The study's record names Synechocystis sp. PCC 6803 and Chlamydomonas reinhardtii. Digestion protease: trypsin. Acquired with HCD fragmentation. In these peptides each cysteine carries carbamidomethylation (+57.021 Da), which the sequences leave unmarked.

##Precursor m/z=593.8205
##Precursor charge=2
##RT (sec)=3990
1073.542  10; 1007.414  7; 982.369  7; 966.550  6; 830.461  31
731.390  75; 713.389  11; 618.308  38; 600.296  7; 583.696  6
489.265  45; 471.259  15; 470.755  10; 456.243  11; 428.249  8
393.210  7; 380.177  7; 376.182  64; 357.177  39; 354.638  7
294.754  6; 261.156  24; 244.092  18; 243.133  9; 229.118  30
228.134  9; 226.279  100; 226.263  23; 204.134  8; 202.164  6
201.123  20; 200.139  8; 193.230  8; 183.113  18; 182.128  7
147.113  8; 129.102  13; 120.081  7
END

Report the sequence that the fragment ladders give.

The neutral mass of the precursor (m/z 593.8205, 2+) is 1185.626 Da.

For the y series, read from the C-terminus and start from water plus a proton (19.018):
y1 147.113: +128.095 = K
y2 204.134: +57.021 = G
y3 261.156: +57.022 = G
y4 376.182: +115.026 = maybe D
y5 489.265: +113.083 = L/I
y6 618.308: +129.043 = E
y7 731.390: +113.082 = L/I
y8 830.461: +99.071 = V
y10 1073.542: +243.081 = a gap (could be D + Q, or E + N, or G + W, in either order)
Interval from the last y ion to the full peptide (MH+): 113.09 = L/I

Here is the b series, read from the N-terminus and starting from a proton (1.007):
b2 229.118: +228.111 = a gap (could be D + L/I, or E + V, or M + P, in either order)
b3 357.177: +128.059 = Q
b4 456.243: +99.066 = V

Across the two ladders, b 229.118 to the complement of y 1073.542: 115.02 = D

Combined: LDQVLEL(115.026 Da)GGK. These steps give only the mass of each gap. Mass does not tell L from I, so L stands for either.

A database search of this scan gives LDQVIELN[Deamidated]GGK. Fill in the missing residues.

N[Deamidated] accounts for the 115.026 gap (calc. 115.027).
The whole peptide comes to 1185.624 Da, against 1185.626 measured.

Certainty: secure
Matched peaks:
ion	m/z
y1-H2O	129.10
y1	147.11
int(QV-CO)	200.14
a2	201.12
y2	204.13
int(QV)	228.13
b2	229.12
int(IE)	243.13
int(DQ)	244.09
y3	261.16
b3	357.18
y4	376.18
a4	428.25
b4	456.24
y9-H2O 2+	470.76
y5	489.27
y6-H2O	600.30
y6	618.31
y7-H2O	713.39
y7	731.39
y8	830.46
y10	1073.54